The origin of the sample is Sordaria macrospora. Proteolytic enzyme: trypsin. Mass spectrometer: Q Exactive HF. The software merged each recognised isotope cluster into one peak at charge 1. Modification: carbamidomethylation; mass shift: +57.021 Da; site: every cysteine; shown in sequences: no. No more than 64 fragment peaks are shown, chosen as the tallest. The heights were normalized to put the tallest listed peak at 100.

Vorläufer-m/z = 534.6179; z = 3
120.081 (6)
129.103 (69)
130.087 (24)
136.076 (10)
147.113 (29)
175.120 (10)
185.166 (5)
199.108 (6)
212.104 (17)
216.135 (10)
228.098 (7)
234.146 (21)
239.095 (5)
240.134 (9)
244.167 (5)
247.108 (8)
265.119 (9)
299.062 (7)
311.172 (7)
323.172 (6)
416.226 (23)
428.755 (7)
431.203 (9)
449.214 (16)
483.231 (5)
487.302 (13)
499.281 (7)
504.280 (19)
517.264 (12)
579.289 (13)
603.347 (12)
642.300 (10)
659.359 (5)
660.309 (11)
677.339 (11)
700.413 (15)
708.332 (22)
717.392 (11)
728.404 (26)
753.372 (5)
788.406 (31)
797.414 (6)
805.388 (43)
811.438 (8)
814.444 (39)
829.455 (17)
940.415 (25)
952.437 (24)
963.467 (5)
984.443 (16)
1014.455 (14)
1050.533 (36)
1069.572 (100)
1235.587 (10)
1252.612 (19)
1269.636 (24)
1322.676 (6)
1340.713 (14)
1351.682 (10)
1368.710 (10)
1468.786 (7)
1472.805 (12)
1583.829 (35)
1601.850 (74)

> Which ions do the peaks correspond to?
147.113 y1 +K
234.146 y2 +S
504.280 y5 +GNV
603.347 y6 +V
717.392 y7 +N
814.444 y8 +P
1472.805 y13
449.214 b3 +EYR
660.309 b5 +PN
788.406 b6 +K
1269.636 b11
1368.710 b12 +V
129.103 y1-18
130.087 y1-17
216.135 y2-18
797.414 y8-17
431.203 b3-18
642.300 b5-18
1252.612 b11-17
1351.682 b12-17
265.119 a2
1340.713 a12
1601.850 precursor
311.172 PNV internal
136.076 Imm-Y

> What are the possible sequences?
* EYRPNKPNVGNVSK (0.99)